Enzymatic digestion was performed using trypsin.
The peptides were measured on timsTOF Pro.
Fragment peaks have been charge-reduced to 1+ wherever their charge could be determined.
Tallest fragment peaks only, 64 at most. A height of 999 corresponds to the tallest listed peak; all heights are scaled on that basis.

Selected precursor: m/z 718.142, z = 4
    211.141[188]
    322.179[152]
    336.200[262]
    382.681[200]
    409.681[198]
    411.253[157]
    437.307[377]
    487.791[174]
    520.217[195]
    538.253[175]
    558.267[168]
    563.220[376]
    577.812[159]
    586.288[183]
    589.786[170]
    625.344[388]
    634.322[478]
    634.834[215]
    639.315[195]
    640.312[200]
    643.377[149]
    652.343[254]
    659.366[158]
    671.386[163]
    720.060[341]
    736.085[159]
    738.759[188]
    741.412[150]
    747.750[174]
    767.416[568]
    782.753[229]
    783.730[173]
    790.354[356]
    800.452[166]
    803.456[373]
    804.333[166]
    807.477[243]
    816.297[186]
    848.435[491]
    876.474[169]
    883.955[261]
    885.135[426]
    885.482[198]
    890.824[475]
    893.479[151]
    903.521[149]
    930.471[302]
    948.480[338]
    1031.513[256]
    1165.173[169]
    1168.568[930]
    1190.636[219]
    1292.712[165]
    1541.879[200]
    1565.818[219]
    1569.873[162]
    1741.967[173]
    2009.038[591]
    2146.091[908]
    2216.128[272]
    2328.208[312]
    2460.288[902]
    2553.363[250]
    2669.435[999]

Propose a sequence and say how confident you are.
SIPLLISHLEAESIVVHTYAAHALER 99%

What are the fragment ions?
211.141 is internal-IP, 336.200 is internal-VVH, 411.253 is b4, 437.307 is internal-IPLL, 625.344 is y5, 634.322 is y11^2+, 767.416 is y7, 782.753 is y21^3+, 848.435 is y15^2+, 883.955 is y16^2+, 930.471 is y8, 948.480 is y17^2+, 1031.513 is y9, 1168.568 is y10, 2009.038 is y18, 2146.091 is y19, 2216.128 is y20-NH3, 2328.208 is y21-H2O, 2669.435 is y24

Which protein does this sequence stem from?
Exportin-2 (Cse1l, Q9ERK4), residues 503 to 528.